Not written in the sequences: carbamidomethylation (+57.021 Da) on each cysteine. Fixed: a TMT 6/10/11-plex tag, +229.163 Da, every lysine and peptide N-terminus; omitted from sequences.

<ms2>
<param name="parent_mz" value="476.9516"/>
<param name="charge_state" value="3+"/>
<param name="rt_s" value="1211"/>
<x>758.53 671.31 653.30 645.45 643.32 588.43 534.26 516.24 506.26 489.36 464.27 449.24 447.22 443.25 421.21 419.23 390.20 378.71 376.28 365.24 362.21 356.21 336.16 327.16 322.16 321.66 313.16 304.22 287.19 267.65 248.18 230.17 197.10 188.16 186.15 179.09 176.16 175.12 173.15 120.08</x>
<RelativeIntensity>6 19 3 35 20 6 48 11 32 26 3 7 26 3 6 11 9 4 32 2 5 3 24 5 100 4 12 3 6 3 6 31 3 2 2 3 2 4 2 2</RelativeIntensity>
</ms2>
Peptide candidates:
* GCSHIGVLK - very strong
Modified residues: only the fixed ones
Theoretical neutral mass: 1427.8325 Da
Error: +0.4 ppm
Bonds covered: 8 of 8
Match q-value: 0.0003
Protein: Patatin-like phospholipase domain containing 6 (Pnpla6, M0R715)
Species: Rattus norvegicus
Measured neutral mass: 1427.833 Da
Identified fragments: [(230.17, "whole tag"), (287.19, "b1"), (327.16, "b4-H2O 2+"), (336.16, "b4 2+"), (376.28, "y1"), (419.23, "a2"), (421.21, "b6 2+"), (447.22, "b2"), (489.36, "y2"), (506.26, "a3"), (516.24, "b3-H2O"), (534.26, "b3"), (588.43, "y3"), (643.32, "a4"), (645.45, "y4"), (653.30, "b4-H2O"), (671.31, "b4"), (758.53, "y5")]

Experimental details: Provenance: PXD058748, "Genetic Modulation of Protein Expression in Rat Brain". Sample source (organism): Rattus norvegicus. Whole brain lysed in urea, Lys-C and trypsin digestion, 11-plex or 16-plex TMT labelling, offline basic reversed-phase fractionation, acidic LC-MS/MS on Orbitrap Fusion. Conditions of this sample: material: whole brain. Proteolysis was carried out with trypsin. For these measurements the instrument was Orbitrap Fusion and fragmentation was done by HCD.